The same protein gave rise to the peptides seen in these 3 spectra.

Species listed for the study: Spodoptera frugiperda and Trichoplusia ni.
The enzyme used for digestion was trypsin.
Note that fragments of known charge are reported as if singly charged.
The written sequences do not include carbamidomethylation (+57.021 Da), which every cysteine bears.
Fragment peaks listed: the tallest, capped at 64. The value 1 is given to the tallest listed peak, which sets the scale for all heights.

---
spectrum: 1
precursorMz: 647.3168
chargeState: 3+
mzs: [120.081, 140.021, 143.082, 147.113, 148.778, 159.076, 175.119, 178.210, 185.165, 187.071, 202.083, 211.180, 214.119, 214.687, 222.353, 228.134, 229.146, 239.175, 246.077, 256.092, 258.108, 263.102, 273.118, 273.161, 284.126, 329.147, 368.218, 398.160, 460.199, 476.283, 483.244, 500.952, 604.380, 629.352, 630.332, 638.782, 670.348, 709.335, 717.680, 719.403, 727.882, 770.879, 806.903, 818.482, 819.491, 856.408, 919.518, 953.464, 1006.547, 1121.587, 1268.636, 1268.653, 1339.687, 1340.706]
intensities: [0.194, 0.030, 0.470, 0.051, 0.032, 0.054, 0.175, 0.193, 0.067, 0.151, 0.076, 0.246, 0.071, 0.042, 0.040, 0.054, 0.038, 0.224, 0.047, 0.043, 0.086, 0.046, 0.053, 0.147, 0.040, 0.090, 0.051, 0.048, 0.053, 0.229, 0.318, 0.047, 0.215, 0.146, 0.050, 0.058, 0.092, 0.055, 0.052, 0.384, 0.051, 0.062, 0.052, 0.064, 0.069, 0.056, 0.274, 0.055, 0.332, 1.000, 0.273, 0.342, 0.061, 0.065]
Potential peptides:
* AAADASNAFN(deam)STVDSTLKR: very high
Identified fragments: {"y1": 175.119, "y5": 604.380, "y6": 719.403, "y7": 818.482, "y8": 919.518, "y9": 1006.547, "y10": 1121.587, "y11": 1268.653, "y12": 1339.687, "y12++": 670.348, "y14++": 770.879, "b2": 143.082, "b3": 214.119, "b4": 329.147, "int AS": 159.076, "int AD": 187.071, "int SN": 202.083, "int AAD": 258.108, "int FN(deam)": 263.102, "int ASN": 273.118, "imm. F": 120.081}

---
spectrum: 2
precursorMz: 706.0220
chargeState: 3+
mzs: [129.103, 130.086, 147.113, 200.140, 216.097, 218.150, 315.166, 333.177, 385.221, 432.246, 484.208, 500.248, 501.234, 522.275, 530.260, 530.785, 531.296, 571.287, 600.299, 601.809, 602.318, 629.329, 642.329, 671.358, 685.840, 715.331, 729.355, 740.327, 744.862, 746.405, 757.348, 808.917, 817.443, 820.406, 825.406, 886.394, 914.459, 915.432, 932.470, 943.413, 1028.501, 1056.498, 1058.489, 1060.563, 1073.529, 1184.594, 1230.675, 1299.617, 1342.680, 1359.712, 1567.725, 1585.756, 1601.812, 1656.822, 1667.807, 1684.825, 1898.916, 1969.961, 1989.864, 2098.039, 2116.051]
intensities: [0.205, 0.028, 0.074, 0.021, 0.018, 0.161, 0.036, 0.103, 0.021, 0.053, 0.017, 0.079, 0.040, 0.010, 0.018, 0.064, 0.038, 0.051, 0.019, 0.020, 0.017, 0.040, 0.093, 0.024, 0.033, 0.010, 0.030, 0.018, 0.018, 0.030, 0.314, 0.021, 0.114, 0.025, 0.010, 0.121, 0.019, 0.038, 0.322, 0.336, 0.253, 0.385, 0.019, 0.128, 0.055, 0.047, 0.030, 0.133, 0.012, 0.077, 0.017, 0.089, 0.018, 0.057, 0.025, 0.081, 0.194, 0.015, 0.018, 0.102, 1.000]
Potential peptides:
* RVEDAADEGIKN(deam)ASQVVDAK: very high
Identified fragments: {"y1": 147.113, "y2": 218.150, "y3": 333.177, "y4": 432.246, "y7": 746.405, "y8": 817.443, "y9": 932.470, "y10": 1060.563, "y10++": 530.785, "y12": 1230.675, "y13": 1359.712, "y16++": 808.917, "b3": 385.221, "b4": 500.248, "b5": 571.287, "b6": 642.329, "b7": 757.348, "b8": 886.394, "b9": 943.413, "b10": 1056.498, "b11": 1184.594, "b12": 1299.617, "b13++": 685.840, "b14++": 729.355, "b15": 1585.756, "b16": 1684.825, "b18": 1898.916, "b19": 1969.961, "y1-H2O": 129.103, "y1-NH3": 130.086, "y2-H2O": 200.140, "y3-H2O": 315.166, "y9-H2O": 914.459, "y9-NH3": 915.432, "y10-NH3++": 522.275, "y13-NH3": 1342.680, "y13-H2O++": 671.358, "b7-NH3": 740.327, "b15-H2O": 1567.725, "b16-NH3": 1667.807, "a10": 1028.501, "a16": 1656.822, "parent": 2116.051, "int SQ": 216.097}

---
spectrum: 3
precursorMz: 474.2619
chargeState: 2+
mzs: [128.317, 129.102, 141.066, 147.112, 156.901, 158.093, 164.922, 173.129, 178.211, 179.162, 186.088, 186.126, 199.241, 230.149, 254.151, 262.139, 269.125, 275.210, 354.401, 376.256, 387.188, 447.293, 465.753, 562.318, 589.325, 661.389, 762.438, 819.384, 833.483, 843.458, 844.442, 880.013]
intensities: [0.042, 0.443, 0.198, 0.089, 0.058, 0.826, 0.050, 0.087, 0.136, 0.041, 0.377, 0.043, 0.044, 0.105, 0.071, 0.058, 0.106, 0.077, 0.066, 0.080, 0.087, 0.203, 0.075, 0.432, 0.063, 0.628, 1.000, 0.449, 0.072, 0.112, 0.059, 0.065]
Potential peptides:
* NATVDATKK: very high
Identified fragments: {"y1": 147.112, "y2": 275.210, "y3": 376.256, "y4": 447.293, "y5": 562.318, "y6": 661.389, "y7": 762.438, "y8": 833.483, "b2": 186.088, "y1-H2O": 129.102, "b3-H2O": 269.125, "a2": 158.093, "parent-NH3++": 465.753, "int TK": 230.149, "int ATVD": 387.188}

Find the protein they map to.
Perilipin-4-like isoform X1 (LOC113502218, A0A7E5WFK9, Trichoplusia ni).

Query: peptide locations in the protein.
NATVDATKK (967-975), AAADASNAFNSTVDSTLKR (1035-1053), RVEDAADEGIKNASQVVDAK (1053-1072).

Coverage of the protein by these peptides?
Residue count: 47 covered of 1115 total (4%).